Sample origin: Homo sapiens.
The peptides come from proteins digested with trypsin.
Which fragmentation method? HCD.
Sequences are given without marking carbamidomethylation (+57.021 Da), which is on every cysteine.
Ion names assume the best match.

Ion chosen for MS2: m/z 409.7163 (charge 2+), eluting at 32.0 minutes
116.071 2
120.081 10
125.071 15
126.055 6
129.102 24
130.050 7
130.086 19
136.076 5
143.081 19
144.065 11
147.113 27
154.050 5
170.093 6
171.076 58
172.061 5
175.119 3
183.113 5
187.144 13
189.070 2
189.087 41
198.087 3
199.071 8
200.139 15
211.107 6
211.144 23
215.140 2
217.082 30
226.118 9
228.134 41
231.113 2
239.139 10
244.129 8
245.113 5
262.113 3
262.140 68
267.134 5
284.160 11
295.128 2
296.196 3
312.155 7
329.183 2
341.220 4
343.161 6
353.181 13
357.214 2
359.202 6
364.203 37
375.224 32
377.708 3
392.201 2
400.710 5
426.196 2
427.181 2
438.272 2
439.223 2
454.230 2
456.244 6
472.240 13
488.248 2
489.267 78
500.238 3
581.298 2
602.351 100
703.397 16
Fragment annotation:
ion	m/z
y1-H2O	129.102
y1-NH3	130.086
y1	147.113
internal TL-CO	187.144
a2	189.087
b2-H2O	199.071
internal LN-CO	200.139
internal TL	215.140
b2	217.082
internal LN	228.134
y2-H2O	244.129
y2-NH3	245.113
y2	262.140
b3-H2O	312.155
internal TLN	329.183
internal LNI	341.220
internal NID	343.161
y3-H2O	357.214
y3	375.224
precursor-H2O²⁺	400.710
b4-H2O	426.196
b4-NH3	427.181
internal LNID	456.244
y4-NH3	472.240
y4	489.267
y5	602.351
y6	703.397
Sequences that fit:
1) N(deam)TLNIDK	99%
Theoretical neutral mass: 817.4181 Da
Share of listed intensity explained: 65%
Cleavages seen: 6 of 6
Protein: Nucleoporin p58/p45 (NUP58, Q9BVL2)
Residues: 304-310
Organism: Homo sapiens
Precursor neutral mass: 817.418 Da